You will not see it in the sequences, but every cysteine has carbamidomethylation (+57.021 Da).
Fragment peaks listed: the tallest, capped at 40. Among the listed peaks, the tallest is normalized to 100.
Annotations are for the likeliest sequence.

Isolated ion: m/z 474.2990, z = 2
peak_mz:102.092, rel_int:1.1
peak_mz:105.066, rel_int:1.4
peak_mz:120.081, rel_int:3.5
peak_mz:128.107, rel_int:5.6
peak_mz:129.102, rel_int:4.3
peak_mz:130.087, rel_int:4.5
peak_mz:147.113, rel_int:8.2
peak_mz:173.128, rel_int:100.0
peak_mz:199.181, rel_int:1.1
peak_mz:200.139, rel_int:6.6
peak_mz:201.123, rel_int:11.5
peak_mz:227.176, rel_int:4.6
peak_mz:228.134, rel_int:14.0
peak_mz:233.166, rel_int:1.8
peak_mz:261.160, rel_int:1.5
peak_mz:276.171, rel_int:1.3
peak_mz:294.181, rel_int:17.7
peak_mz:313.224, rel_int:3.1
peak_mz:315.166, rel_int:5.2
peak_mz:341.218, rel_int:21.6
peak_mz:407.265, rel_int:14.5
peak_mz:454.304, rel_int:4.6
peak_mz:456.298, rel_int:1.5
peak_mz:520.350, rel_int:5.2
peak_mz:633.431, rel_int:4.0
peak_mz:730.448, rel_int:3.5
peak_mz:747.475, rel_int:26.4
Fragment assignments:
147.113 y1
294.181 y2
407.265 y3
520.350 y4
633.431 y5
747.475 y6
201.123 b2
315.166 b3
129.102 y1-H2O
130.087 y1-NH3
276.171 y2-H2O
730.448 y6-NH3
173.128 a2
199.181 LI-CO internal
200.139 IN-CO internal
227.176 LI internal
228.134 IN internal
233.166 IF-CO internal
261.160 IF internal
341.218 INL internal
454.304 INLI internal
120.081 immonium F
Likeliest peptide: SINLIIFK
Conf.: secure, 99%
Runners-up: none
Modifications: none
Chemical formula: C46H78N10O11
Bond coverage: 6 of 7
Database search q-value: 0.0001
Protein: Carnitine palmitoyltransferase 1Aa (Liver) isoform X1 (cpt1aa, A0AC58FZ10)
Protein's organism: Danio rerio
Precursor neutral mass: 946.583 Da
Residues the ladder does not order: S1-I2

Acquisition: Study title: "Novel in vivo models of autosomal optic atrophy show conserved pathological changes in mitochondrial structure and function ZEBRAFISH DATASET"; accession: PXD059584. The sample comes from Danio rerio. Recorded for this sample: material: larval heads. Protease: trypsin. Which instrument? Q Exactive. Multiply charged fragments may be listed at their singly charged m/z, since the data were charge-deconvoluted.